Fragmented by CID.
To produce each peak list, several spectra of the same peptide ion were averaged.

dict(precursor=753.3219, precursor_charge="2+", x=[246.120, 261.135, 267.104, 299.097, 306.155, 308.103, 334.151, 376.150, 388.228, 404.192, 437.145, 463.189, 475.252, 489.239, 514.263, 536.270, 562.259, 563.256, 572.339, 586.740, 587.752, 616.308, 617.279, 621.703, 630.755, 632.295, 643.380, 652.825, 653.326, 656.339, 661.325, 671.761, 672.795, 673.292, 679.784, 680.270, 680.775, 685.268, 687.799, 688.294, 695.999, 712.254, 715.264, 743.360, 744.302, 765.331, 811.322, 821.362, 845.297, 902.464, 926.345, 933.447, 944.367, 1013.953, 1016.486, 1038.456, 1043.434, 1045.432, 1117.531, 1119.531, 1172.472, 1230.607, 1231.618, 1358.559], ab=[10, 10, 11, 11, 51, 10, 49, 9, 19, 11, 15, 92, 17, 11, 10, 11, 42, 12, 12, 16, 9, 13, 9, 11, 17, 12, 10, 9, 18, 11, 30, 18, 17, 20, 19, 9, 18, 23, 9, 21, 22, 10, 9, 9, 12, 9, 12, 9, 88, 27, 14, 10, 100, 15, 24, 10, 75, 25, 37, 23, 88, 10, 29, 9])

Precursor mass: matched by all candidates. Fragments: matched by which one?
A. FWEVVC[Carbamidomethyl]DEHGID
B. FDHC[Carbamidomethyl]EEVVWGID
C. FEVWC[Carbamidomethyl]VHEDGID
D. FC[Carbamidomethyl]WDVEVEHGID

A

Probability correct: 0.99
Annotated peaks: {"y(8)+": 944.367, "b(3)+": 463.189, "y(7)+": 845.297, "y(10)+": 1172.472, "y(9)+": 1043.434, "a(2)+": 306.155, "b(2)+": 334.151, "b(4)+": 562.259, "b(5)+": 661.325, "y(6)+": 685.268, "y(11)++": 679.784, "y(10)++": 586.740, "y(8)-H2O+": 926.345, "b(4)+ iso1": 563.256, "precursor-H2O++": 744.302, "internal EH": 267.104, "internal WEVV": 514.263, "y(11)+": 1358.559, "b(6)+": 821.362}